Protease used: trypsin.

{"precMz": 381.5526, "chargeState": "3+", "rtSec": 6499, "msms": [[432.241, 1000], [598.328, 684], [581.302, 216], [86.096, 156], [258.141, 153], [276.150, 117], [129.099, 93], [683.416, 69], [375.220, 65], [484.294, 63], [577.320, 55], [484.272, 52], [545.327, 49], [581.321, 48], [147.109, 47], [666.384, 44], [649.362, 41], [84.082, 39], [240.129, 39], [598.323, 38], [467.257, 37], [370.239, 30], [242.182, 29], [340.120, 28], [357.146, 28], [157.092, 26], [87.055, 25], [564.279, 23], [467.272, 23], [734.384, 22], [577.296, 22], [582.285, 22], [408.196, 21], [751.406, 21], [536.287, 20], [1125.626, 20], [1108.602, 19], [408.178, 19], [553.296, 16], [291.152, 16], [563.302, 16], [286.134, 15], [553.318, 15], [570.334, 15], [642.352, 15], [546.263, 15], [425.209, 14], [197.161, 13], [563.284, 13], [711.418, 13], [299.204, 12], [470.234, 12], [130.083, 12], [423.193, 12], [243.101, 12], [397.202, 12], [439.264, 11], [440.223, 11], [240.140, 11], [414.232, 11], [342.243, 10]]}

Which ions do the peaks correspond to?
86.096: imm L/I, 87.055: imm N, 130.083: y1-NH3+, 147.109: y1+, 242.182: b2+, 258.141: y2-H2O+, 276.150: y2+, 291.152: b6-NH3++, 299.204: b3+, 357.146: internal-GANN, 370.239: b4+, 375.220: y3+, 414.232: y4-H2O+, 432.241: y4+, 467.257: b5-NH3+, 484.294: b5+, 545.327: y5+, 570.334: a6+, 581.302: b6-NH3+, 598.328: b6+, 642.352: y6-NH3+, 683.416: a7+, 711.418: b7+, 751.406: b8-NH3+

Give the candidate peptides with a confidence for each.
KIGANNIGVEK
Assignment confidence: 99%

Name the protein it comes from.
Large ribosomal subunit protein bL19 (rplS, P56044, Helicobacter pylori), residues 65 to 75.

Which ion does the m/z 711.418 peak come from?
mz=711.418; ion=b7+; description=the first 7 residues (KIGANNI), charge 1+

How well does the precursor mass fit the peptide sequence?
The calculated value is m/z 381.5558, and the resulting error is -8.3 ppm.

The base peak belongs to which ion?
mz=432.241; ion=y4+; description=the last 4 residues (GVEK), charge 1+